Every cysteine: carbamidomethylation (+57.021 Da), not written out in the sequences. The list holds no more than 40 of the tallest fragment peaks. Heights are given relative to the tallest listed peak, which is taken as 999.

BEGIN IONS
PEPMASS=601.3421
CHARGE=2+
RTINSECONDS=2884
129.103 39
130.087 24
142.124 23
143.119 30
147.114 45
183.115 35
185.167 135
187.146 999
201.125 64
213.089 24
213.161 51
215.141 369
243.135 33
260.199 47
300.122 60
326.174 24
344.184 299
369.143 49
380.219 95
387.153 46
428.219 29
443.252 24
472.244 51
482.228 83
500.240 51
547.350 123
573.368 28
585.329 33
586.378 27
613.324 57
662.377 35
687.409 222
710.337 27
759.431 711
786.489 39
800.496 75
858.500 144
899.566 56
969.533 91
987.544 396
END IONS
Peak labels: 147.114 is y1, 260.199 is y2, 547.350 is y5, 662.377 is y6, 759.431 is y7, 380.219 is y7^2, 858.500 is y8, 987.544 is y9, 215.141 is b2, 344.184 is b3, 443.252 is b4, 129.103 is y1-H2O, 130.087 is y1-NH3, 969.533 is y9-H2O, 326.174 is b3-H2O, 187.146 is a2, 183.115 is int. SI-H2O, 201.125 is int. SI, 213.089 is int. PD, 243.135 is int. IE, 300.122 is int. PDS, 387.153 is int. PDSS, 500.240 is int. PDSSI, 613.324 is int. PDSSIL
Suggested sequence: TIEVPDSSILK (99%)
Modified residues: none; Chemical formula: C53H92N12O19; Calculated monoisotopic mass: 1200.6602 Da; Protein's organism: Homo sapiens; Order not fixed by the main ion series: T1-I2, S7-I9

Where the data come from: Species sampled: Homo sapiens. The spectra were recorded with HCD fragmentation.